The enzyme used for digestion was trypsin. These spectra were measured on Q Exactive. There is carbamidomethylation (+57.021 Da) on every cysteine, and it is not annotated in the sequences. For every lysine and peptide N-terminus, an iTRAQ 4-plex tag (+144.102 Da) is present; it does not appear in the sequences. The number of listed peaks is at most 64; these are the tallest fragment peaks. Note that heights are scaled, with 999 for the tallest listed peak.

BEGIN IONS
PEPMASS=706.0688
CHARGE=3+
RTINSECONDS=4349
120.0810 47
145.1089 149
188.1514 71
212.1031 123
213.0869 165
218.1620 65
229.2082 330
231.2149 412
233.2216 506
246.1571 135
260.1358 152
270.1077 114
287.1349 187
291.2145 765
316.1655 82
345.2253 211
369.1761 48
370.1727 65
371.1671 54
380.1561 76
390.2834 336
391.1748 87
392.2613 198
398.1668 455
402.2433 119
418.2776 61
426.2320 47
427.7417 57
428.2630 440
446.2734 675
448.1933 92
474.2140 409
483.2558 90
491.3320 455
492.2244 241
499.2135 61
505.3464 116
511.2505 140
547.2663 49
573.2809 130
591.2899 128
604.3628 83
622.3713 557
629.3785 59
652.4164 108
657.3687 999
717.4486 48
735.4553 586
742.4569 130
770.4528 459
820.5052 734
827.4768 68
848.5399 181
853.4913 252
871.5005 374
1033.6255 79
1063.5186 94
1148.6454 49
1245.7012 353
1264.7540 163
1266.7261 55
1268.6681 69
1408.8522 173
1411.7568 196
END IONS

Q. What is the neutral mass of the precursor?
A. 2115.185 Da; that is (m/z − 1.00728) times 3.

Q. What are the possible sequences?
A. TVTPNITPDGQIIMTVK, high, 99%

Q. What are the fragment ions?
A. 145.1089 -> whole tag | 212.1031 -> internal PN | 213.0869 -> internal PD | 218.1620 -> a1 | 246.1571 -> b1 | 270.1077 -> internal PDG | 291.2145 -> y1 | 345.2253 -> b2 | 390.2834 -> y2 | 398.1668 -> internal PDGQ | 418.2776 -> a3 | 426.2320 -> internal TPNI | 428.2630 -> b3-H2O | 446.2734 -> b3 | 491.3320 -> y3 | 511.2505 -> internal PDGQI | 604.3628 -> y4-H2O | 622.3713 -> y4 | 629.3785 -> a5 | 657.3687 -> b5 | 717.4486 -> y5-H2O | 735.4553 -> y5 | 742.4569 -> a6 | 770.4528 -> b6 | 848.5399 -> y6 | 853.4913 -> b7-H2O | 871.5005 -> b7 | 1033.6255 -> y8 | 1148.6454 -> y9 | 1245.7012 -> y10 | 1268.6681 -> b11

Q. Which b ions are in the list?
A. b1, b2, b3, b5, b6, b7 and b11.

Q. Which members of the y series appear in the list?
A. y1, y2, y3, y4, y5, y6, y8, y9 and y10.

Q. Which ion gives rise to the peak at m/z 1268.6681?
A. Identity of m/z 1268.6681: b11 - the first 11 residues (TVTPNITPDGQ), charge 1+.

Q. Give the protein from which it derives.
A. Type IV pilus biogenesis and competence protein PilQ (pilQ, Q5FAD2), residues 611 to 627.